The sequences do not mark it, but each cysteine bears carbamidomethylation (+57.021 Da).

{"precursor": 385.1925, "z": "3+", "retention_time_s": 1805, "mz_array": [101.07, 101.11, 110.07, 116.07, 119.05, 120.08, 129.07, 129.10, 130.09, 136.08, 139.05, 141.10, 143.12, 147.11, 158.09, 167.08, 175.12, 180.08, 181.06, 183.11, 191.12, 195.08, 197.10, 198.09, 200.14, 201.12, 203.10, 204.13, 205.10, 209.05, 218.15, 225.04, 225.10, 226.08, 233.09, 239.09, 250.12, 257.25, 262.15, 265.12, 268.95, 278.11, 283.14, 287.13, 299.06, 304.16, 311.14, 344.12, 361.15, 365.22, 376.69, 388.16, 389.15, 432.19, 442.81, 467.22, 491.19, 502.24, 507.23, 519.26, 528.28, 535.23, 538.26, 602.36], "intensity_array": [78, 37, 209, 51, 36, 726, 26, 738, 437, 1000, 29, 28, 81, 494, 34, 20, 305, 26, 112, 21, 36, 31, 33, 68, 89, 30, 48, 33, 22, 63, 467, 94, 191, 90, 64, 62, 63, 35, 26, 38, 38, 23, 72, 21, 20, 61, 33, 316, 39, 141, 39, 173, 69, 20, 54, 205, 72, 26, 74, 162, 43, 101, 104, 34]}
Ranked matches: {"KAGFDPAYER": "almost certain"}
Calculated mass: 1152.5564 Da | Precursor error: -0.6 ppm | Intensity explained: 35% | Backbone bonds with an ion: 6 of 9 | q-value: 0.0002 | Source protein: Probable endolytic peptidoglycan transglycosylase RlpA (rlpA, A0AA87NSI9) | Neutral mass: 1152.556 Da | Stretches of unproven order: K1-A2, G3-D5
Ions assigned: 101.11 a1; 120.08 b3-H2O^2; 136.08 imm. Y; 158.09 y1-NH3; 175.12 y1; 183.11 b2-NH3; 200.14 b2; 287.13 y2-NH3; 304.16 y2; 467.22 y3; 519.26 b5; 538.26 y4

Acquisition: Recorded for this sample: material: cell pellet. The protein sample was treated with trypsin for digestion. MS instrument: Q Exactive.